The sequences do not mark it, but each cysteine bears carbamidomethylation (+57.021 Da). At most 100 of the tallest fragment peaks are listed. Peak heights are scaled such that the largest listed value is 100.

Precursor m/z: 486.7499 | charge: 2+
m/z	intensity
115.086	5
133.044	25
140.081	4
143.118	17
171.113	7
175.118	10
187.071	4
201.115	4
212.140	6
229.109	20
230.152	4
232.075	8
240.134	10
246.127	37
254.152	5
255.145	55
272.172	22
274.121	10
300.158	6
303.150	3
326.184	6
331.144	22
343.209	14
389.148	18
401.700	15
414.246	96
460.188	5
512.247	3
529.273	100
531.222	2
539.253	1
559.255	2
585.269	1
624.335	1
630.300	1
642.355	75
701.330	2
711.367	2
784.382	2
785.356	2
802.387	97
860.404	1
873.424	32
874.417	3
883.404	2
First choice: VACLDAAPR
Match confidence: 99%
Mods: only the fixed ones | Formula: C40H69N13O13S | Error: -0.6 ppm | Bonds covered: 8 of 8 | Neutral mass: 971.485 Da | Order taken from the database: none
Peak assignments: 133.044 -> immonium C(cam), 143.118 -> a2, 171.113 -> b2, 175.118 -> y1, 187.071 -> int. DA, 232.075 -> int. AC, 240.134 -> int. AAP, 246.127 -> int. CL-CO, 255.145 -> y2-NH3, 272.172 -> y2, 274.121 -> int. CL, 300.158 -> int. LDA, 303.150 -> a3, 326.184 -> y3-NH3, 331.144 -> b3, 343.209 -> y3, 389.148 -> int. CLD, 401.700 -> y7²⁺, 414.246 -> y4, 460.188 -> int. ACLD, 512.247 -> y5-NH3, 529.273 -> y5, 559.255 -> b5, 642.355 -> y6, 701.330 -> b7, 784.382 -> y7-H2O, 785.356 -> y7-NH3, 802.387 -> y7, 873.424 -> y8

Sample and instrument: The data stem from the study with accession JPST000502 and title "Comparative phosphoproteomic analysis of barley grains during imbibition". Sample conditions: organism: Hordeum vulgare; strain: Golden Promise; material: embryo; extract: phosphopeptide enrichment (HAMMOC, titania). Protease for the digest: trypsin. Data were collected on TripleTOF 5600.